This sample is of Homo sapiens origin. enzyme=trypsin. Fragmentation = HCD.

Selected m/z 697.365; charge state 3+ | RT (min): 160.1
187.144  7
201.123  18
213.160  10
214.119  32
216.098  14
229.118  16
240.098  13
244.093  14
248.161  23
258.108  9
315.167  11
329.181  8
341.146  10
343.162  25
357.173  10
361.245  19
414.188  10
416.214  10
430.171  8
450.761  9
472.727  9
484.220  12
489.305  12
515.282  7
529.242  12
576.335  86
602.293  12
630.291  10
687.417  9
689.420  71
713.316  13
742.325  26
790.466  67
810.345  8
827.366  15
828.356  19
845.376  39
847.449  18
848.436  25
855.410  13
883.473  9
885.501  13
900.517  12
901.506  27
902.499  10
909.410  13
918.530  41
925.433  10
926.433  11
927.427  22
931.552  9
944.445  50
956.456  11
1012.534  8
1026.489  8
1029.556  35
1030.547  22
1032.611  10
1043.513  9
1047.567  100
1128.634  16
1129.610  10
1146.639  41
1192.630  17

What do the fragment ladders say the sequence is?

The neutral mass calculated from the precursor m/z 697.365 and charge 3+ is 2089.073 Da.

y ions read from the C-terminal end; the starting point is water plus a proton (19.018):
y2 248.161: +229.143 = a mass that would fit K + T
y3 361.245: +113.084 = L/I
y4 489.305: +128.060 = Q
y5 576.335: +87.030 = S
y6 689.420: +113.085 = L/I
y7 790.466: +101.046 = T
y8 918.530: +128.064 = Q
y9 1047.567: +129.037 = E
y10 1146.639: +99.072 = V
Gap from the last y ion to MH+: 943.44 = an open gap

In the b series, reading runs from the N-terminus and begins at a proton (1.007):
b2 214.119: +213.112 = a mass that would fit G + R, or N + V
b3 343.162: +129.043 = a mass that would fit E
b4 529.242: +186.080 = W
b5 630.291: +101.049 = T
b7 845.376: +215.085 = a mass that would fit N + T, or Q + S
b8 944.445: +99.069 = V
b9 1043.513: +99.068 = V

Reading, N- to C-terminus: [213.112 Da][129.043 Da]WT[215.085 Da]VVEQTLSQL[229.143 Da] (unresolved stretches are given as masses). I and L are not distinguished.

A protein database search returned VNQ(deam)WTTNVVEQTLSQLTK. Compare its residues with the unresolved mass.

- VN: calculated 213.111, observed 213.112
- Q(deam): calculated 129.043, observed 129.043
- TN: calculated 215.091, observed 215.085
- TK: calculated 229.143, observed 229.143
Its calculated mass is 2089.069 Da, and the precursor gives 2089.073.

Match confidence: 0.90
Also possible: VN(deam)QWTTNVVEQTLSQLTK (confidence 0.10)
What each peak is under the best match: 201.123 = internal LS | 214.119 = b2 | 216.098 = internal TN | 229.118 = internal VE | 240.098 = internal EQ-H2O | 244.093 = internal NQ(deam) | 248.161 = y2 | 258.108 = internal EQ | 315.167 = a3 | 329.181 = internal LSQ | 343.162 = b3 | 361.245 = y3 | 416.214 = internal TTNV | 430.171 = internal NQ(deam)W | 450.761 = y8-H2O^2+ | 489.305 = y4 | 515.282 = y9-H2O^2+ | 529.242 = b4 | 576.335 = y5 | 602.293 = a5 | 630.291 = b5 | 689.420 = y6 | 790.466 = y7 | 827.366 = b7-H2O | 828.356 = b7-NH3 | 845.376 = b7 | 900.517 = y8-H2O | 901.506 = y8-NH3 | 918.530 = y8 | 926.433 = b8-H2O | 927.427 = b8-NH3 | 944.445 = b8 | 1026.489 = b9-NH3 | 1029.556 = y9-H2O | 1030.547 = y9-NH3 | 1043.513 = b9 | 1047.567 = y9 | 1128.634 = y10-H2O | 1129.610 = y10-NH3 | 1146.639 = y10